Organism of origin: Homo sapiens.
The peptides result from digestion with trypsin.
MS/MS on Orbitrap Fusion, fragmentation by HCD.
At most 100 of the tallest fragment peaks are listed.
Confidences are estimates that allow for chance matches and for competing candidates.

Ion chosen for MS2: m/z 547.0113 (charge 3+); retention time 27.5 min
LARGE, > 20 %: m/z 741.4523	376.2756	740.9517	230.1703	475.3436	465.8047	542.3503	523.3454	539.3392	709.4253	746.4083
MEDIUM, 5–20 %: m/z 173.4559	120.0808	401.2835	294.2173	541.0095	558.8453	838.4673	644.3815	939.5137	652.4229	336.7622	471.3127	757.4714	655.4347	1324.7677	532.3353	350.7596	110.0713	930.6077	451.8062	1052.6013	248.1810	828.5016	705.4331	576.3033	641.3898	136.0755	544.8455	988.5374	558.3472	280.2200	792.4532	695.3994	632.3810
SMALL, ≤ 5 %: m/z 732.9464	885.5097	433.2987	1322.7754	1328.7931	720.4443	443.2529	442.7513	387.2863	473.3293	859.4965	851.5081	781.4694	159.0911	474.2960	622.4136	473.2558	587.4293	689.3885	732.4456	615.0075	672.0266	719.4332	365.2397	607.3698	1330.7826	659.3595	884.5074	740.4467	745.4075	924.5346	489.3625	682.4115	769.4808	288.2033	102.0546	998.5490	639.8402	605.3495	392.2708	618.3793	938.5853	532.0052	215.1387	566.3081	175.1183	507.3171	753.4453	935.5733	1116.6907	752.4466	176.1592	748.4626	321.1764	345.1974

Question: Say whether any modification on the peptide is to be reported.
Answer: Yes, as follows: a TMT 6/10/11-plex tag on the N-terminus, a TMT 6/10/11-plex tag on K1 and a TMT 6/10/11-plex tag on K7.

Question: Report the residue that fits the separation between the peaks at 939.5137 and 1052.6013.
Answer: The gap equals 113.0876 and corresponds to leucine or isoleucine (L/I), which has a residue mass of 113.0841.

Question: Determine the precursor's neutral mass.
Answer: A neutral mass of 1638.012 Da follows from (m/z − 1.00728) × 3.

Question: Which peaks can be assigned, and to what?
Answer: y1 376.2756 | y2 523.3454 | y3 709.4253 | y4 838.4673 | y5 939.5137 | y6 1052.6013 | b1 587.4293 | b1^2+ 294.2173 | b2^2+ 350.7596 | b3^2+ 401.2835 | b4 930.6077 | b4^2+ 465.8047 | b5 1116.6907 | b5^2+ 558.8453 | b6^2+ 632.3810 | precursor-H2O^3+ 541.0095 | immonium E 102.0546 | immonium F 120.0808 | immonium W 159.0911 | cleaved tag 230.1703

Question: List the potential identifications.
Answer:
1. (tmt)-K(tmt)LTEWFK(tmt) (very high, 99%)

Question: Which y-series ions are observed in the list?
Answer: y1, y2, y3, y4, y5 and y6.

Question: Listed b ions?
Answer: b1, b2, b3, b4, b5 and b6.

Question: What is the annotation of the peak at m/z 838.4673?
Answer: The ion y4 accounts for m/z 838.4673: the last 4 residues (EWFK), charge 1+.